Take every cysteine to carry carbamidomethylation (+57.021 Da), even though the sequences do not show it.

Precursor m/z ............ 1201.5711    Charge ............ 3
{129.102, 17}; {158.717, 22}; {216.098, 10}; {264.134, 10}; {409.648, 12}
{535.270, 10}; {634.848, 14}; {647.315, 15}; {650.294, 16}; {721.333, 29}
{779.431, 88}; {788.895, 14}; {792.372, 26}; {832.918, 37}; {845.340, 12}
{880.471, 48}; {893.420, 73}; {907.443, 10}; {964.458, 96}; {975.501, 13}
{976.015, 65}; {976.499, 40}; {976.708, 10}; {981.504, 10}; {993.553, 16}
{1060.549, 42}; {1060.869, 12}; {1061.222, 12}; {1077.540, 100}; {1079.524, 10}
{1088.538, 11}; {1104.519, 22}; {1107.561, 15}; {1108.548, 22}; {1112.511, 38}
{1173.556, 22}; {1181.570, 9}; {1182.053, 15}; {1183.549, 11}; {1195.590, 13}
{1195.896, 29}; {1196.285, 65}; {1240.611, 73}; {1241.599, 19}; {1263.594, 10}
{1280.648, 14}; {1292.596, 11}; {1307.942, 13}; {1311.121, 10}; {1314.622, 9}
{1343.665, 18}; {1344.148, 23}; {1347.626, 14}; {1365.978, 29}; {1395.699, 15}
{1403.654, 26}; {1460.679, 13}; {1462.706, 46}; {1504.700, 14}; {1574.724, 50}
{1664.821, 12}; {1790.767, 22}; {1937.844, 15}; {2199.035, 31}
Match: TNVANFPGHSGPITSIAFSENGYYLATAADDSSVK isolated at M+1 60%; else TNVANFPGHSGPITSIAFSEN[Deamidated]GYYLATAADDSSVK 25%; else another sequence or form 15%
Protein: Pre-mRNA-processing factor 19 (PRPF19, Q9UMS4)
Ions assigned, assuming the first: y1-H2O = 129.102 | b2 = 216.098 | y5 = 535.270 | b6 = 647.315 | y6 = 650.294 | y7 = 721.333 | b16-NH3++ = 788.895 | y8 = 792.372 | b17++ = 832.918 | y9 = 893.420 | y10 = 964.458 | y11 = 1077.540 | b23++ = 1181.570 | y12 = 1240.611 | b25-NH3++ = 1311.121 | y13 = 1403.654 | y14 = 1460.679 | b15-H2O = 1462.706 | y15 = 1574.724 | b17 = 1664.821 | y18 = 1937.844 | b22 = 2199.035

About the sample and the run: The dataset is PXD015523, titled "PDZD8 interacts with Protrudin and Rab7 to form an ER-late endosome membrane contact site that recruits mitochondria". The sample analysed here came from Homo sapiens. The study identifies interaction partners of the ER protein PDZD8 and of Protrudin (ZFYVE27) to characterise an ER–late endosome membrane contact site. Endogenous proteins were immunoprecipitated from crosslinked HCT116 cells with anti-PDZD8 or anti-Protrudin antibodies, or without antibody as control, in three biological replicates each, and analysed by label-free mass spectrometry. Conditions of this sample: strain: HCT116; material: cells; treatment: DSP crosslinking; extract: immunoprecipitation, on-bead tryptic digest. The protein sample was treated with trypsin for digestion. Mass spectrometer used: Q Exactive Plus. Where isotope peaks gave a fragment's charge, it was converted to its singly charged m/z.